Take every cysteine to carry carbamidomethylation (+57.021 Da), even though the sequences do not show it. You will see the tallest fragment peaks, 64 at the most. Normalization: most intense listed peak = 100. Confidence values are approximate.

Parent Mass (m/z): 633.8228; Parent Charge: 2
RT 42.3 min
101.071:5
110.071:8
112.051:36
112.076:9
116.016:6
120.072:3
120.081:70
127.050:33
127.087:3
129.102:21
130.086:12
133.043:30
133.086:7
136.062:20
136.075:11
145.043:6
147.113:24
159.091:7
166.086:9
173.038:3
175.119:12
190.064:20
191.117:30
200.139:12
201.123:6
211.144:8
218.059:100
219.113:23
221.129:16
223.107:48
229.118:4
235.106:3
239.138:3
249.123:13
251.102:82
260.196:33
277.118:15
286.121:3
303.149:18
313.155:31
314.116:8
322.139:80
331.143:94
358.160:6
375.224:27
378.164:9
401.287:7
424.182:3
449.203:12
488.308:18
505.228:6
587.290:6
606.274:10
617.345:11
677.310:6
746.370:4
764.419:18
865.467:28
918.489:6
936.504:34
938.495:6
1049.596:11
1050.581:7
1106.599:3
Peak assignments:
m/z 218.059: b2+
m/z 331.143: b3+
m/z 120.081: Imm-F
m/z 936.504: y8+
m/z 260.196: y2+
m/z 133.043: a1+
m/z 865.467: y7+
m/z 375.224: y3+
m/z 147.113: y1+
m/z 129.102: y1-H2O+
m/z 190.064: a2+
m/z 488.308: y4+
m/z 764.419: y6+
m/z 303.149: a3+
m/z 221.129: int TF-CO
m/z 277.118: int FE
m/z 249.123: int TF
m/z 130.086: y1-NH3+
m/z 449.203: int ATFE
m/z 617.345: y5+
m/z 1049.596: y9+
m/z 378.164: int TFE
m/z 358.160: int EID
m/z 201.123: int ID-CO
m/z 505.228: int FEID
m/z 918.489: y8-H2O+
m/z 229.118: int ID
Best candidate: CGLATFEIDLK
Reliability: 99%
Runners-up: none in contention
Monoisotopic mass: 1265.6326 Da
Mass error: -1.2 ppm
Matched intensity: 54%
Organism: Homo sapiens
Residues whose order the peaks leave open: C1-G2

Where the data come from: Biological source: Homo sapiens. Sample conditions: run type: fraction series; strain: MHCC97H; material: cells; health: hepatocellular carcinoma; method: Q Exactive, data-dependent LC-MS/MS. Fragmentation = HCD.